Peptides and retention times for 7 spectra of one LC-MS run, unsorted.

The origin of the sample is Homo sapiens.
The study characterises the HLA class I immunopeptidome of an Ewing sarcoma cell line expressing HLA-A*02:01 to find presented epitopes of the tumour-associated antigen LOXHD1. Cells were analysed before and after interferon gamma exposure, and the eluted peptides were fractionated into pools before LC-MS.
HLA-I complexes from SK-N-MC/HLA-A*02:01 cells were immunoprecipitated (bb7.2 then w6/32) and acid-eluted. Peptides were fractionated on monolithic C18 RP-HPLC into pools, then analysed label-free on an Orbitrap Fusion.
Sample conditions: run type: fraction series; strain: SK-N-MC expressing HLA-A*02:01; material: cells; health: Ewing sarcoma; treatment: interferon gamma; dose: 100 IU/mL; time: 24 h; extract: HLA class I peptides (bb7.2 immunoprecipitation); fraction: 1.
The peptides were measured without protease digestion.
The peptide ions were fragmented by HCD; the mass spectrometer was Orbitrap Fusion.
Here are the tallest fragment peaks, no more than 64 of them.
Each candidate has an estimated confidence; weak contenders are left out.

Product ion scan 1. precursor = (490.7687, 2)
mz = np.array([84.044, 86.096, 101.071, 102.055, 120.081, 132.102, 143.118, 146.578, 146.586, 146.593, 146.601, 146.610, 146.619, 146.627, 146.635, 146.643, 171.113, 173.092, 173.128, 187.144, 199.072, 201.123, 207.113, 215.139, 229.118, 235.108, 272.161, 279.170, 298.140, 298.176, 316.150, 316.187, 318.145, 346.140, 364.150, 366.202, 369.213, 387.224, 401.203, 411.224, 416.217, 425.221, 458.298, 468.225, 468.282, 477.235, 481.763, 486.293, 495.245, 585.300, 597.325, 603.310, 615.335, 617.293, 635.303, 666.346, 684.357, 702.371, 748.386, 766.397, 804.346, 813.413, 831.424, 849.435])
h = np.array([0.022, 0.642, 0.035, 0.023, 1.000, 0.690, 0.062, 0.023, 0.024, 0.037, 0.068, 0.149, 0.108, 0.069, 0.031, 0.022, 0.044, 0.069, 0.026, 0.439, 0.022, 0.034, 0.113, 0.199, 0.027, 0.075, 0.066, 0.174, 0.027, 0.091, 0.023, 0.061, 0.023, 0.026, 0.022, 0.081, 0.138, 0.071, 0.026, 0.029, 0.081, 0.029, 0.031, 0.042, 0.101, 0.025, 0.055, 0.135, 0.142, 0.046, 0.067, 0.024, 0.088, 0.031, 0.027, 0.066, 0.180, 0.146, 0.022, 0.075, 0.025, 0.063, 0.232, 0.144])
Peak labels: 132.102 (y1), 279.170 (y2), 366.202 (y3), 495.245 (y4), 766.397 (y7), 215.139 (b2), 316.187 (b3), 387.224 (b4), 486.293 (b5), 615.335 (b6), 702.371 (b7), 849.435 (b8), 477.235 (y4-18), 748.386 (y7-18), 298.176 (b3-18), 369.213 (b4-18), 468.282 (b5-18), 597.325 (b6-18), 684.357 (b7-18), 831.424 (b8-18), 187.144 (a2), 458.298 (a5), 481.763 (parent-18^2), 143.118 (int AV-28), 171.113 (int AV), 173.092 (int TA), 201.123 (int VE-28), 207.113 (int SF-28), 229.118 (int VE), 235.108 (int SF), 272.161 (int TAV), 298.140 (int VES-18), 316.150 (int VES), 346.140 (int ESF-18), 364.150 (int ESF), 401.203 (int TAVE), 84.044 (imm. E-18), 86.096 (imm. L/I), 102.055 (imm. E), 120.081 (imm. F)
First choice: TLTAVESFL (very strong, 99%)
tR = 95.8 min

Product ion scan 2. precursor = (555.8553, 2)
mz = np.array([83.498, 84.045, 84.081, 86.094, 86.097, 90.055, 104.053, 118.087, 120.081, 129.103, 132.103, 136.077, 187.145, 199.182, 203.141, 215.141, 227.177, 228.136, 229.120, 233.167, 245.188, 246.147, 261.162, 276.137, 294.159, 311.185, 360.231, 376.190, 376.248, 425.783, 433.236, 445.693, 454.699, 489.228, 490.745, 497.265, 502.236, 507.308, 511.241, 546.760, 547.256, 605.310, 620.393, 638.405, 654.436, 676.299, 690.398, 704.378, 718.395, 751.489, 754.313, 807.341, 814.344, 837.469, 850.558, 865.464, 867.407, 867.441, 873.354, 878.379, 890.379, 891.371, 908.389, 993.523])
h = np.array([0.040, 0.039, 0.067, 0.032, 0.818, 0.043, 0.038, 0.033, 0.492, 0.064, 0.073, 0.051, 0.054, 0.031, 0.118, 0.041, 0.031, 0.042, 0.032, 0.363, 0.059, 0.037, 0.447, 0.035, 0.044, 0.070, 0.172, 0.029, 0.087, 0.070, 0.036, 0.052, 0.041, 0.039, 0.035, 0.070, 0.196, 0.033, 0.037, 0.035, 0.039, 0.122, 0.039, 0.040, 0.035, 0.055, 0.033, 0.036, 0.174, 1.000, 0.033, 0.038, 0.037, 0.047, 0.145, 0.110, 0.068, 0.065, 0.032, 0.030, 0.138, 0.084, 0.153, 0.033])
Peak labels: 132.103 (y1), 245.188 (y2), 654.436 (y6), 751.489 (y7), 376.248 (y7^2), 850.558 (y8), 425.783 (y8^2), 261.162 (b2), 360.231 (b3), 227.177 (y2-18), 233.167 (a2), 311.185 (int PGR), 507.308 (int PGRPV), 620.393 (int PGRPVI), 86.097 (imm. L/I), 120.081 (imm. F)
First choice: FLVPGRPVIL (strong, 95%)
tR = 82.9 min

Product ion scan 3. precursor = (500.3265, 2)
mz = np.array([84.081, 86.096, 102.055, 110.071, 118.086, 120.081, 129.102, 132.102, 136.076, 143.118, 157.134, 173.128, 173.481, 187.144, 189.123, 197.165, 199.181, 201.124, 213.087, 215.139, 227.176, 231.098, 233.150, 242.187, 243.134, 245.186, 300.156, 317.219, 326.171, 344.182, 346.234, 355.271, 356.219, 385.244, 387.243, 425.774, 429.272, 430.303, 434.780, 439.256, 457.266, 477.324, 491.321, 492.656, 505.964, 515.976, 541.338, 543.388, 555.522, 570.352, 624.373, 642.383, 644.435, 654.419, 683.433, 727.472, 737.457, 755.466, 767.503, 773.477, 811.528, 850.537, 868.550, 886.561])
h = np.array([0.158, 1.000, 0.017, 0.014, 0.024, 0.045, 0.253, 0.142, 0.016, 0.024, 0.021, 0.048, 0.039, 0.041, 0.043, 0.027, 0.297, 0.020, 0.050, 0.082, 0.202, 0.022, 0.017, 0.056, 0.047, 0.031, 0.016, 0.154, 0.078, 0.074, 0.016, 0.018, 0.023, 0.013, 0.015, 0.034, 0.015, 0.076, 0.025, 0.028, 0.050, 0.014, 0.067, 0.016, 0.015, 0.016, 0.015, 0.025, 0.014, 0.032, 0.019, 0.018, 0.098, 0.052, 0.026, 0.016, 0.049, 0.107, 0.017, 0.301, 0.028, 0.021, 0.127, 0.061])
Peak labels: 132.102 (y1), 189.123 (y2), 317.219 (y3), 430.303 (y4), 543.388 (y5), 644.435 (y6), 773.477 (y7), 387.243 (y7^2), 886.561 (y8), 227.176 (b2), 356.219 (b3), 457.266 (b4), 570.352 (b5), 683.433 (b6), 811.528 (b7), 868.550 (b8), 434.780 (b8^2), 755.466 (y7-18), 439.256 (b4-18), 850.537 (b8-18), 425.774 (b8-18^2), 199.181 (a2), 429.272 (a4), 491.321 (parent-18^2), 187.144 (int TL-28), 213.087 (int ET-18), 215.139 (int TL), 231.098 (int ET), 242.187 (int IK), 243.134 (int LE), 326.171 (int LET-18), 344.182 (int LET), 355.271 (int LIK), 84.081 (imm. K-17), 86.096 (imm. L/I), 102.055 (imm. E)
First choice: ILETLIKGL (very strong, 99%)
tR = 84.6 min

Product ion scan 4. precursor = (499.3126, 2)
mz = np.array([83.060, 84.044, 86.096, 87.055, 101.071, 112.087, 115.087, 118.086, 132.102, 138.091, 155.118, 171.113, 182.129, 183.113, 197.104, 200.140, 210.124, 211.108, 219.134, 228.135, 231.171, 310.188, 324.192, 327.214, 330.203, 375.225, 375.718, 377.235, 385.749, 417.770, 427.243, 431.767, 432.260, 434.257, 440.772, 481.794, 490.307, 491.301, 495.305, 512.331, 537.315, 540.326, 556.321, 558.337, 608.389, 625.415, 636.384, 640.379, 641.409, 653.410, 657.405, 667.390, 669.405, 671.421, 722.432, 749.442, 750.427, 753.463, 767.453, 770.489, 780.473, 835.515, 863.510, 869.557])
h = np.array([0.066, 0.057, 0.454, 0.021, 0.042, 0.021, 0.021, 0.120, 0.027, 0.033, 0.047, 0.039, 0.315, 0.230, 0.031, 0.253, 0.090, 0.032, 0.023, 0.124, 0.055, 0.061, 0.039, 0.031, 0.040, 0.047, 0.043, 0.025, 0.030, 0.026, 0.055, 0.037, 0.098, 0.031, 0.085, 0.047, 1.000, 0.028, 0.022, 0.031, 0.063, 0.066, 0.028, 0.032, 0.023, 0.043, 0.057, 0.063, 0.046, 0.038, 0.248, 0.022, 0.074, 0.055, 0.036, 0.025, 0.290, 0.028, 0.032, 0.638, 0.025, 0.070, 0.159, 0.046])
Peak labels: 118.086 (y1), 231.171 (y2), 657.405 (y6), 770.489 (y7), 385.749 (y7^2), 869.557 (y8), 228.135 (b2), 653.410 (b6), 767.453 (b7), 440.772 (b8^2), 640.379 (y6-17), 753.463 (y7-17), 377.235 (y7-17^2), 210.124 (b2-18), 211.108 (b2-17), 324.192 (b3-17), 537.315 (b5-17), 636.384 (b6-17), 749.442 (b7-18), 750.427 (b7-17), 375.225 (b7-18^2), 375.718 (b7-17^2), 863.510 (b8-17), 431.767 (b8-18^2), 432.260 (b8-17^2), 101.071 (a1), 200.140 (a2), 625.415 (a6), 490.307 (parent-18^2), 171.113 (int LG), 327.214 (int LGR), 427.243 (int GRVN), 84.044 (imm. Q-17), 86.096 (imm. L/I), 87.055 (imm. N), 112.087 (imm. R-17)
First choice: QVLGRVNLV (very strong, 99%)
tR = 59.3 min

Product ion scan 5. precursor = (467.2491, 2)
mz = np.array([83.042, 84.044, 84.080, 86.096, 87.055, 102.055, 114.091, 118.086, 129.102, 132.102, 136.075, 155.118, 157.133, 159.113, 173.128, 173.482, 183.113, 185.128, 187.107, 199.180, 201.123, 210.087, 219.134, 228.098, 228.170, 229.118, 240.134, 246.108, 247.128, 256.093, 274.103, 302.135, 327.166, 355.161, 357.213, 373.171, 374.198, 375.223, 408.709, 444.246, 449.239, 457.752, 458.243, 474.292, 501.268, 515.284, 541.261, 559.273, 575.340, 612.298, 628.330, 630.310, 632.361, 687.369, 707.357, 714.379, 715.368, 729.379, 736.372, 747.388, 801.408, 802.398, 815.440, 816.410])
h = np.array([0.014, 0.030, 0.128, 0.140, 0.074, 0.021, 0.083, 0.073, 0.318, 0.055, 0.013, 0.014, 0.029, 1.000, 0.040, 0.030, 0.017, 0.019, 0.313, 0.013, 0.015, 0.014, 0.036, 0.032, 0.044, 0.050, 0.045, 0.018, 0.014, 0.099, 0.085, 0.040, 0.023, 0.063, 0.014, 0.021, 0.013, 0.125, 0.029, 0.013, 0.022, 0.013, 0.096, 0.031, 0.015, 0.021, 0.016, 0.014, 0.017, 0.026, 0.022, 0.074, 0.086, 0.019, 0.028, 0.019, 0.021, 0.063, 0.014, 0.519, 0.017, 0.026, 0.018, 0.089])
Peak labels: 118.086 (y1), 247.128 (y2), 375.223 (y3), 474.292 (y4), 575.340 (y5), 632.361 (y6), 747.388 (y7), 374.198 (y7^2), 187.107 (b2), 302.135 (b3), 559.273 (b6), 687.369 (b7), 816.410 (b8), 408.709 (b8^2), 229.118 (y2-18), 357.213 (y3-18), 729.379 (y7-18), 541.261 (b6-18), 159.113 (a2), 458.243 (parent-18^2), 173.128 (int TV-28), 183.113 (int TV-18), 201.123 (int TV), 228.170 (int VK), 256.093 (int DGT-18), 274.103 (int DGT), 373.171 (int VDGT), 84.044 (imm. E-18), 84.080 (imm. K-17), 102.055 (imm. E)
First choice: SVDGTVKEV (very strong, 99%)
tR = 30.3 min

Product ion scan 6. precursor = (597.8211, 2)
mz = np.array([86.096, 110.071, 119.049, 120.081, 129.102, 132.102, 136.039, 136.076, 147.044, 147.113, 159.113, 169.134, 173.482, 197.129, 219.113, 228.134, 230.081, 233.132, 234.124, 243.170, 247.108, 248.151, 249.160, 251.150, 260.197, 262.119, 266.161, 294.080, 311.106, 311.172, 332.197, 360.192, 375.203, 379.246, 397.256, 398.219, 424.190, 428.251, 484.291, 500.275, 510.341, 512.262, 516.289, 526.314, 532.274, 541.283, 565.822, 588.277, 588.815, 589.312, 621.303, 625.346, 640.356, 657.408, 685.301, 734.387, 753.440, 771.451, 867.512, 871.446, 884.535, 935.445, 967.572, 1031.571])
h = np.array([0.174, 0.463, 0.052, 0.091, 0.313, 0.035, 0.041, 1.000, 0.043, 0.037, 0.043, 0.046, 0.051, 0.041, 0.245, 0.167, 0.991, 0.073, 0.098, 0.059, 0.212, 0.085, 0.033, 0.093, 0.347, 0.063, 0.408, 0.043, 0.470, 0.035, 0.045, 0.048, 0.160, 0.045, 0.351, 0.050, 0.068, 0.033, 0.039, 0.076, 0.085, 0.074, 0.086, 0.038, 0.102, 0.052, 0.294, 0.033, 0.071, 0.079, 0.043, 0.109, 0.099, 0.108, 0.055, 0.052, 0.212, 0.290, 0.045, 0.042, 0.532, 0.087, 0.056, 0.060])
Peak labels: 132.102 (y1), 260.197 (y2), 397.256 (y3), 510.341 (y4), 657.408 (y5), 771.451 (y6), 884.535 (y7), 1031.571 (y8), 516.289 (y8^2), 311.106 (b2), 424.190 (b3), 685.301 (b5), 935.445 (b7), 532.274 (b8^2), 243.170 (y2-17), 379.246 (y3-18), 867.512 (y7-17), 967.572 (y8-64), 484.291 (y8-64^2), 247.108 (b2-64), 360.192 (b3-64), 621.303 (b5-64), 734.387 (b6-64), 871.446 (b7-64), 565.822 (parent-64^2), 588.815 (parent-18^2), 589.312 (parent-17^2), 228.134 (int IN), 234.124 (int NF-28), 251.150 (int IH), 262.119 (int NF), 266.161 (int HK), 375.203 (int INF), 398.219 (int FIH), 512.262 (int NFIH), 526.314 (int FIHK), 86.096 (imm. L/I), 110.071 (imm. H), 120.081 (imm. F), 136.076 (imm. Y)
First choice: YM[+15.9949]INFIHKL (very strong, 99%)
tR = 62.6 min

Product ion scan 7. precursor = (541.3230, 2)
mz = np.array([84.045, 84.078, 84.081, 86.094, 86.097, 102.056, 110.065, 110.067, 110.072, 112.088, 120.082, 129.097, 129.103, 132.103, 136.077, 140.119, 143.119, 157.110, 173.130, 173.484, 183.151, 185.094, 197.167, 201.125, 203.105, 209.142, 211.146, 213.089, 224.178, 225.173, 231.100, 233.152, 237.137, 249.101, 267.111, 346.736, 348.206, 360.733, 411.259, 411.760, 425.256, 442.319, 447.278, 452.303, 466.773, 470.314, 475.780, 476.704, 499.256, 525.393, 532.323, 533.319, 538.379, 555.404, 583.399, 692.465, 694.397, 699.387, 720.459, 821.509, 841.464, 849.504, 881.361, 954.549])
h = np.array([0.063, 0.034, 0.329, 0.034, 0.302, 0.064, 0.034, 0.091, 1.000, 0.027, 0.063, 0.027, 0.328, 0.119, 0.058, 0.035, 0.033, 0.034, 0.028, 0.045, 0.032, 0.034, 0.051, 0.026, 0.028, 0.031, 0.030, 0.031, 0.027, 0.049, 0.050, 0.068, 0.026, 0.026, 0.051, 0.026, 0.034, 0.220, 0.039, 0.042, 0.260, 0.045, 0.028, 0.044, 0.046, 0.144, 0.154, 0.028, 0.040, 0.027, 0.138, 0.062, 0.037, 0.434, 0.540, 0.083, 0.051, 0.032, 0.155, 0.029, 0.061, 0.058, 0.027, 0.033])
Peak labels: 132.103 (y1), 233.152 (y2), 499.256 (y4), 470.314 (b4), 583.399 (b5), 720.459 (b6), 360.733 (b6^2), 849.504 (b7), 425.256 (b7^2), 475.780 (b8^2), 452.303 (b4-18), 466.773 (b8-18^2), 442.319 (a4), 555.404 (a5), 692.465 (a6), 821.509 (a7), 532.323 (parent-18^2), 173.130 (int LS-28), 201.125 (int LS), 203.105 (int ET-28), 213.089 (int ET-18), 231.100 (int ET), 249.101 (int HE-18), 267.111 (int HE), 84.045 (imm. E-18), 86.097 (imm. L/I), 102.056 (imm. E), 110.072 (imm. H), 112.088 (imm. R-17)
First choice: RLLSIHETL (very strong, 99%)
tR = 56.2 min